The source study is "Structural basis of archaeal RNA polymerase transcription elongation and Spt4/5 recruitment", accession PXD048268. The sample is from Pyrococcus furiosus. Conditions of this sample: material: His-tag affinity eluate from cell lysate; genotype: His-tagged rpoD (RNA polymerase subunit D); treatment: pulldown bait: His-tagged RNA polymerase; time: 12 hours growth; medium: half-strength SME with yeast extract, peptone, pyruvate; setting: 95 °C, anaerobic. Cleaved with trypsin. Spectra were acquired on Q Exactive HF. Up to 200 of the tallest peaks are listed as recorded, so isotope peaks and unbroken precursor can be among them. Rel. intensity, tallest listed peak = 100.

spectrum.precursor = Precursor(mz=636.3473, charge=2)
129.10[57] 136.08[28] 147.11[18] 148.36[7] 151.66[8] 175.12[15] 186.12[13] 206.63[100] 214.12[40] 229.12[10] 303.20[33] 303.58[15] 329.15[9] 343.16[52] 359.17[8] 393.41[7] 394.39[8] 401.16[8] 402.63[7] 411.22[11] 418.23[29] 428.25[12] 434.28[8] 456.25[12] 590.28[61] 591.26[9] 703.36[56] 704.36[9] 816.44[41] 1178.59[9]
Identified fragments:
  147.11 y1+
  303.20 y3+
  418.23 y4+
  590.28 y6+
  703.36 y7+
  816.44 y8+
  214.12 b3+
  343.16 b4+
  456.25 b5+
  129.10 y1-H2O+
  186.12 a3+
  428.25 a5+
  229.12 internal-VE
  401.16 internal-IGDD
Possible identities:
1) GGVEIIIGDDGVK - very high, 99%
Mods: none
Chemical formula: C55H94N14O20
Theoretical neutral mass: 1270.6769 Da
Species: Pyrococcus furiosus
Order not shown by the fragments: G1-V3, G8-D9, G11-V12